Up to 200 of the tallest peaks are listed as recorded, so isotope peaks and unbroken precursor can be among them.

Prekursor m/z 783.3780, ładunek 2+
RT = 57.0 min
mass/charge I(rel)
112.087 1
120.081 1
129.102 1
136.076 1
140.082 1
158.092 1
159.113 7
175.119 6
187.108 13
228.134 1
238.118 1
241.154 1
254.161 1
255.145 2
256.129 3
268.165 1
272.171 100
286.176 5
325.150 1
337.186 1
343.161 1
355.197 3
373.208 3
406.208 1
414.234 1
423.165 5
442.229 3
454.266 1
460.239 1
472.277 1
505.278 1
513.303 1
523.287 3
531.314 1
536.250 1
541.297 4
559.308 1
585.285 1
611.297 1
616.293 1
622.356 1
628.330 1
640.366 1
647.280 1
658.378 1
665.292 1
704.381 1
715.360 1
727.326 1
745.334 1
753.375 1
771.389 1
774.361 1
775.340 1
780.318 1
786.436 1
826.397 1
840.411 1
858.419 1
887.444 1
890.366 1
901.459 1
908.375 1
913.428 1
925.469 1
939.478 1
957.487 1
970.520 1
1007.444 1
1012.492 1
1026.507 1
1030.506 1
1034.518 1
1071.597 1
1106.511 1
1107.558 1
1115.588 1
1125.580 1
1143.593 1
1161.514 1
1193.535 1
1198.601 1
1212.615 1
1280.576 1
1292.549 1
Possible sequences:
* SVVSSVVQDELC[Trioxidation]PR - probable
Modified residues: trioxidation on C12
Elemental formula: C63H108N18O26S
Calculated mass: 1564.7403 Da
Mass error: +0.7 ppm
Explained intensity: 87%
Backbone bonds with an ion: 12 of 13
From protein: Lipid-binding serum glycoprotein N-terminal domain-containing protein (LOC102170799, A0A452FIU2)
Measured neutral mass: 1564.741 Da
Assigned peaks: 272.171: y2+, 187.108: b2+, 159.113: a2+, 175.119: y1+, 423.165: y3+, 286.176: b3+, 541.297: b6-H2O+, 355.197: b4-H2O+, 442.229: b5-H2O+, 373.208: b4+, 255.145: y2-NH3+, 559.308: b6+, 343.161: internal VQD, 254.161: y2-H2O+, 268.165: b3-H2O+, 890.366: y7-H2O+, 640.366: b7-H2O+, 1030.506: b10+, 1007.444: y8+, 228.134: internal VQ, 460.239: b5+, 658.378: b7+, 536.250: y4+, 1125.580: b11-H2O+, 414.234: internal SVVQ, 1143.593: b11+, 1012.492: b10-H2O+, 908.375: y7+, 780.318: y6+, 158.092: y1-NH3+, 531.314: a6+, 112.087: imm. R-NH3, 665.292: y5+, 901.459: b9+, 786.436: b8+, 1280.576: y11+, 1106.511: y9+, 647.280: y5-H2O+, 1193.535: y10+, 1115.588: a11+

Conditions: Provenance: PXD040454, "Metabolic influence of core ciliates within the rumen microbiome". Sample from Capra hircus. Experimental condition: material: rumen fluid. Digestion enzyme: trypsin. Spectra were acquired on Q Exactive HF.